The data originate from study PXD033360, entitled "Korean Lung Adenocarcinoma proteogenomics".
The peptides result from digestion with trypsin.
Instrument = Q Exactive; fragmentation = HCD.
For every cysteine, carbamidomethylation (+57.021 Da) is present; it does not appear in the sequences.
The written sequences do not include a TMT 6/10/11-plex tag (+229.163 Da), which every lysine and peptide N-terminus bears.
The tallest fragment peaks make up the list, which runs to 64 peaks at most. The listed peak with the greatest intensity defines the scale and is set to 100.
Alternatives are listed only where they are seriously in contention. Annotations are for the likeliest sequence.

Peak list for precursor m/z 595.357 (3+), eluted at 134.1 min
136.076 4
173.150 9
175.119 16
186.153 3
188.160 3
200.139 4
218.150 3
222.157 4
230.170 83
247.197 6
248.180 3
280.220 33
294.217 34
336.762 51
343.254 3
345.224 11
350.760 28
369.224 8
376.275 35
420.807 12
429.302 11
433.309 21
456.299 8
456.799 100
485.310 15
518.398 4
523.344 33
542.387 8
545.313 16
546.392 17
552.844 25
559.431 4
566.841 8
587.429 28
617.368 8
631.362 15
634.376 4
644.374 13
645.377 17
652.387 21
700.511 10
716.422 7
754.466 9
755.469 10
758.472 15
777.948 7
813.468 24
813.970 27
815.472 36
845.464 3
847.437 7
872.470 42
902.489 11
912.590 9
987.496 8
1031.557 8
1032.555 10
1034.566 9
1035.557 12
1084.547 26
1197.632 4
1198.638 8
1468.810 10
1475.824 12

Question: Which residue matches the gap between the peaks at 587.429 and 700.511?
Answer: The gap is 113.082, which matches leucine or isoleucine (L/I), residue mass 113.084.

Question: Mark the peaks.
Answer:
y1 +K	376.28
y2 +F	523.34
y3 +E	652.39
y5 +GY	872.47
y6 +D	987.50
y7 +P	1084.55
y8 +L	1197.63
b1 +K	587.43
b1^2	294.22
b2 +L	700.51
b2^2	350.76
b4 +PD	912.59
b4^2	456.80
b5^2 +G	485.31
b6^2 +Y	566.84
b7^2 +E	631.36
y3-H2O	634.38
a1	559.43
imm(Y)	136.08
intact tag	230.17

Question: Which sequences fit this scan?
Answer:
  KLPDGYEFK 99%

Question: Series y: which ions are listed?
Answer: y1, y2, y3, y5, y6, y7 and y8.

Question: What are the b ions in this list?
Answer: b1, b2, b4, b5, b6 and b7.

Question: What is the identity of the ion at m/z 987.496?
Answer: What appears at m/z 987.496 is y6, namely the last 6 residues (DGYEFK), charge 1+.